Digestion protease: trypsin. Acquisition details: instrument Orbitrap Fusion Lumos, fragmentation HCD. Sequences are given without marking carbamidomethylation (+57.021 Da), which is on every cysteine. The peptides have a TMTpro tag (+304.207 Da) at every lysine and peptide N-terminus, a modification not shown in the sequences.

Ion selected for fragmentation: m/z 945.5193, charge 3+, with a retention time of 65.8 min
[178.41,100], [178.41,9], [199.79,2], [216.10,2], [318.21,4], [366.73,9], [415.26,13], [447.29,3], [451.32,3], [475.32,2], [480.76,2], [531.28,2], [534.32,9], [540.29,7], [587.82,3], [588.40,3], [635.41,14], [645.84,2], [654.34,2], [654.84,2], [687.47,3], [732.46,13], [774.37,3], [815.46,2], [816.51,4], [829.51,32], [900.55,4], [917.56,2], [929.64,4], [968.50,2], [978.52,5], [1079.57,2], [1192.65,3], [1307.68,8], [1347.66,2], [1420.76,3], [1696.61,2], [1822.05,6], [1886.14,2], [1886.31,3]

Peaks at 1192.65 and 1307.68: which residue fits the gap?
gap=115.03; residue=aspartate (D); residue mass=115.03

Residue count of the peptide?
Length: 22 residues.

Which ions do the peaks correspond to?
y1 +K: 451.32
y3 +PS: 635.41
y3 2+: 318.21
y4 +P: 732.46
y4 2+: 366.73
y5 +P: 829.51
y5 2+: 415.26
y6 +A: 900.55
b2 +AA: 447.29
b3 +S: 534.32
b6 +PPS: 815.46
b7 +Y: 978.52
b8 +T: 1079.57
b9 +L: 1192.65
b10 +D: 1307.68
b11 +L: 1420.76
internal-SQ: 216.10

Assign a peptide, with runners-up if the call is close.
AASPPSYTLDLGESQLAPPPSK
Confidence: 99%